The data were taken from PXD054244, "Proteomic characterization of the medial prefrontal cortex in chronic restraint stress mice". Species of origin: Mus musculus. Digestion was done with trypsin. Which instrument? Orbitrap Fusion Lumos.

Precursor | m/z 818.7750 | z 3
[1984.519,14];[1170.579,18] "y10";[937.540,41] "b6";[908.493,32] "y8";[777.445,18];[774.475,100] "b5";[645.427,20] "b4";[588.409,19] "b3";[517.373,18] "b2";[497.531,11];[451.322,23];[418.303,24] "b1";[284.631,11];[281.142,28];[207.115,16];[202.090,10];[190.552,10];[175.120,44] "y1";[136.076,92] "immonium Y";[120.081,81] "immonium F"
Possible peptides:
- (tmtpro)-LVAGEYLSFFDFSGLTLDR (prob. 99%)
Modifications: a TMTpro tag on the N-terminus | Formula: C109[13C]7H173N23[15N]2O33 | Calculated monoisotopic mass: 2453.2803 Da | Error: +9.3 ppm | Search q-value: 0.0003 | From protein: PH and SEC7 domain-containing protein 2 (Psd2, Q6P1I6) | Protein positions: 342-360 | Neutral mass: 2453.303 Da | Order not fixed by the main ion series: L7-F9, F10-D11, F12-D18